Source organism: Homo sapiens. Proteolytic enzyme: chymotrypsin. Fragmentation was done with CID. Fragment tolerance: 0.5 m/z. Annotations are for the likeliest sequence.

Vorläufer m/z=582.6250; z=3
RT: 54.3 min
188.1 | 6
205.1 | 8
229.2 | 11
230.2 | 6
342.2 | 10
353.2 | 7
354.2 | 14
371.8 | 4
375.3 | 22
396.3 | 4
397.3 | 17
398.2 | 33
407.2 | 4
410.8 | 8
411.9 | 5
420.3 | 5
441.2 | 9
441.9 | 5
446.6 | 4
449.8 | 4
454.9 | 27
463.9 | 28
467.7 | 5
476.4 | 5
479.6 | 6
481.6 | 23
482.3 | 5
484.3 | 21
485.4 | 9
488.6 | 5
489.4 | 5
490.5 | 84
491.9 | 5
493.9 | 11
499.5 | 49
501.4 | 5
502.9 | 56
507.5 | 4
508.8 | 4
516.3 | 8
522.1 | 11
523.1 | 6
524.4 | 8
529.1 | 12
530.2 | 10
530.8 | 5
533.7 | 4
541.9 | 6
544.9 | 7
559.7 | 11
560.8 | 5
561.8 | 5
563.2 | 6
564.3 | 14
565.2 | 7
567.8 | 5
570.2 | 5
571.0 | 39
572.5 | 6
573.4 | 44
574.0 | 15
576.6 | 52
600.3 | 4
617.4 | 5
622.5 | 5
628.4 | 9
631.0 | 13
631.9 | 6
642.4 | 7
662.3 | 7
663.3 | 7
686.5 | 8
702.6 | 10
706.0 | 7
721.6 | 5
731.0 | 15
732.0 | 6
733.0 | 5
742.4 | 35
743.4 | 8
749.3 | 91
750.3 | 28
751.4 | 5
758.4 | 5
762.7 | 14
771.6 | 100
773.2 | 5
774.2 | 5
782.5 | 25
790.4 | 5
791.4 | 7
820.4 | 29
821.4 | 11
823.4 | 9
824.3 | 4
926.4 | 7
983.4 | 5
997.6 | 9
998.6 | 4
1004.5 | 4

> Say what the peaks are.
y1 +W (205.1), y5 (749.3), y5++ (375.3), y6 +A (820.4), y8 +PS (1004.5), y8++ (502.9), y9++ +N (559.7), b5 (529.1), b6 +V (628.4), b7 +N (742.4), b9 +PS (926.4), b9++ (463.9), b10 +A (997.6), b10++ (499.5), b14++ (771.6), y8-H2O++ (493.9), b10-H2O++ (490.5), parent-H2O+++ (576.6), b7 iso1 (743.4), y5 iso1 (750.3), y6 iso1 (821.4), b10 iso1 (998.6)

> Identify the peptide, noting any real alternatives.
1. SLRATVNPSAPRC[Carbamidomethyl]MW: 0.99

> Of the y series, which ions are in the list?
y1, y5, y6, y8 and y9.

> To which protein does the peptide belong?
Monocyte differentiation antigen CD14 (CD14, P08571), residues 260 to 274.